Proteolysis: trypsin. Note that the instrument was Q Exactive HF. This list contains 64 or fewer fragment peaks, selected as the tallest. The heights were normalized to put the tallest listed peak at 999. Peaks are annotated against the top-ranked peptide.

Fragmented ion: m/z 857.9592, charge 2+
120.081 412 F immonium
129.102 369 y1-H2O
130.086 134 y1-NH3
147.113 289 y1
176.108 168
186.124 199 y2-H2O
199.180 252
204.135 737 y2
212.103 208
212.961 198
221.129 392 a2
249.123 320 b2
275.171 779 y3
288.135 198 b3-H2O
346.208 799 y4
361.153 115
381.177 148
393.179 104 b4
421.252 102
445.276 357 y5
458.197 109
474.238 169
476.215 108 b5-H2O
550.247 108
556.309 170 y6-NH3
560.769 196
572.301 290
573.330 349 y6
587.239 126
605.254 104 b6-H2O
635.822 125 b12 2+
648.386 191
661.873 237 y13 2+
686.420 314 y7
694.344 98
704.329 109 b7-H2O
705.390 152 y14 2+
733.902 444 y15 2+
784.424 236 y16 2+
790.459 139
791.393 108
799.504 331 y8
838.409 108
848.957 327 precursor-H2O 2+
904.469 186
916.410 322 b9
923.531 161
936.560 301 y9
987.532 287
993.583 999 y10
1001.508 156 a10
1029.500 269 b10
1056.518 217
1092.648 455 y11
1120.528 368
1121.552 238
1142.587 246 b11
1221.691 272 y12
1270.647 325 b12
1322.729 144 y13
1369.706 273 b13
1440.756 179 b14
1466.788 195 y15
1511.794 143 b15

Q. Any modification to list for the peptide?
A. No, nothing to report.

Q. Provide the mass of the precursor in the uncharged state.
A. Evaluating 2 × (m/z − 1.00728) gives 1713.904 Da.

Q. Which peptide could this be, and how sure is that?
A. FTGSTEVGHLIQVAAGK
Certainty: near certain
Alternative assignments: none

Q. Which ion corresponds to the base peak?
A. m/z 993.583 is labelled y10, which refers to the last 10 residues (GHLIQVAAGK), charge 1+.